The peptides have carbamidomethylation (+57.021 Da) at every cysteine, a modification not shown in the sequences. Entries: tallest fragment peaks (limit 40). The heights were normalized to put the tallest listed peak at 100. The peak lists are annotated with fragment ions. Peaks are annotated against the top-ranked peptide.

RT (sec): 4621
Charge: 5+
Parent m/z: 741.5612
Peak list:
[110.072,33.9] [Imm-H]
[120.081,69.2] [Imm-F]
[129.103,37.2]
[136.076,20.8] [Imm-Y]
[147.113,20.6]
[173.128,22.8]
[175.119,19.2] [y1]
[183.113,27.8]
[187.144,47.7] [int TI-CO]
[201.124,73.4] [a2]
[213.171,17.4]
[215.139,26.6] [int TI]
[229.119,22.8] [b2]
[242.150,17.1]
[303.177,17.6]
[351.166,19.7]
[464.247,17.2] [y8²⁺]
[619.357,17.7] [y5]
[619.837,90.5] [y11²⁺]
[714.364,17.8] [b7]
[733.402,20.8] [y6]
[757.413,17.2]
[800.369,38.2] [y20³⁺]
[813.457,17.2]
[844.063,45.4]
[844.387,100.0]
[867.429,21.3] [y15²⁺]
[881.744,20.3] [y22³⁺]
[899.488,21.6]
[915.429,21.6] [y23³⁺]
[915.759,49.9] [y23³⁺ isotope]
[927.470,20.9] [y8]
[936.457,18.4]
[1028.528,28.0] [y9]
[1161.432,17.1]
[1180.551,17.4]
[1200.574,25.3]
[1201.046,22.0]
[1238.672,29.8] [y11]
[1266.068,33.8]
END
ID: EVASLVDFVTIMSYDYHGHWDPITGHNSPLFR (0.90)
Chemical formula: C170H243N43O49S
Theoretical neutral mass: 3702.7566 Da
Error: +3.5 ppm
Bond coverage: 12 of 31
Protein match: chitinase (chia.1, Q7ZVF1)
Protein's organism: Danio rerio
Measured neutral mass: 3702.770 Da

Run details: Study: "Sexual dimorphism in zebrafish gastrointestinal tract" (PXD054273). The sample was sourced from Danio rerio. Sample details: material: gastrointestinal tract. Protein cleavage by trypsin. Instrument used: Q Exactive HF. Fragmentation used: HCD.